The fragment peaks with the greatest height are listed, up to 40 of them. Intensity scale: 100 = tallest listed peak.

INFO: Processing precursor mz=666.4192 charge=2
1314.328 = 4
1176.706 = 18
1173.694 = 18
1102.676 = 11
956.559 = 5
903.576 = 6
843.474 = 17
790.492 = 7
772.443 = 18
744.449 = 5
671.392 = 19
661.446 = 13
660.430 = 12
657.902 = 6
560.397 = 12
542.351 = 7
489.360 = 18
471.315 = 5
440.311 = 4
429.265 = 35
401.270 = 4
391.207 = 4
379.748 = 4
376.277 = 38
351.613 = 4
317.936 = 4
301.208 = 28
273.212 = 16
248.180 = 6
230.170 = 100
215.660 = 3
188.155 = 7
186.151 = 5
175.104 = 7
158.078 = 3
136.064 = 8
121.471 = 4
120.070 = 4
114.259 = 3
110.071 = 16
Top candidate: (+229.16)-AQLETALK(+229.16), very high
Mass error: +0.9 ppm | Order not shown by the fragments: none
Interpreted peaks: 230.17 whole tag; 273.21 a1; 301.21 b1; 376.28 y1; 401.27 a2; 429.27 b2; 489.36 y2; 542.35 b3; 560.40 y3; 657.90 precursor-NH3++; 661.45 y4; 671.39 b4; 744.45 a5; 772.44 b5; 790.49 y5; 843.47 b6; 903.58 y6; 956.56 b7

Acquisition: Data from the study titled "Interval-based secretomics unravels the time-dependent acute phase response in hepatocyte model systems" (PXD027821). The sample material stems from Homo sapiens. Sample conditions: material: secretome (cell culture supernatant). Protease used: trypsin. Spectra were acquired on Q Exactive.